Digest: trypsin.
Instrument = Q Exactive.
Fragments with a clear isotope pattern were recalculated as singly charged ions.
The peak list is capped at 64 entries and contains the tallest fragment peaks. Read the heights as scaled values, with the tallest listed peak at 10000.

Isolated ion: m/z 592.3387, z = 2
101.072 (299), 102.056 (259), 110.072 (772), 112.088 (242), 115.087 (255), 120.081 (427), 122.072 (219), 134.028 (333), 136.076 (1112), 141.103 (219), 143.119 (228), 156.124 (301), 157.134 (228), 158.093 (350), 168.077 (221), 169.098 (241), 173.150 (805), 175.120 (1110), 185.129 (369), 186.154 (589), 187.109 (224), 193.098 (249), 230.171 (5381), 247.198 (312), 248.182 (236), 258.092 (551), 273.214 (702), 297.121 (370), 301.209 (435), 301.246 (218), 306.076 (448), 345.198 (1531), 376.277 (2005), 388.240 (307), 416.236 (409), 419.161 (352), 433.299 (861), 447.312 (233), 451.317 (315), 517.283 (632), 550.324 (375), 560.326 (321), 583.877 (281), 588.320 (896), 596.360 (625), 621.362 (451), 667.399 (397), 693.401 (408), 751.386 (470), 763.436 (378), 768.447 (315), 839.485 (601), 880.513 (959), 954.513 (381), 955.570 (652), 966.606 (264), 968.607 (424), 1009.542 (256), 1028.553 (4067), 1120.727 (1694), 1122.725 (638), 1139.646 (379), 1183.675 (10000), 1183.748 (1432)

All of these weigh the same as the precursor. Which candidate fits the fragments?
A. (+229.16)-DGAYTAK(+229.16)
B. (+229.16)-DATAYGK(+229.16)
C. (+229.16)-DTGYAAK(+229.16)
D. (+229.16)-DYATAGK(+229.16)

B. How many b and y ions does each candidate match? 4 for A, 11 for B, 4 for C and 5 for D.

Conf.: almost certain, 99%
Assignments: p = 1183.675 | tag ion = 230.171 | y1 = 376.277 | b1 = 345.198 | imm(Y) = 136.076 | b4 = 588.320 | y2 = 433.299 | b3 = 517.283 | y3 = 596.360 | y6 = 839.485 | b5 = 751.386 | b2 = 416.236 | y4 = 667.399 | a4 = 560.326 | y5 = 768.447 | a2 = 388.240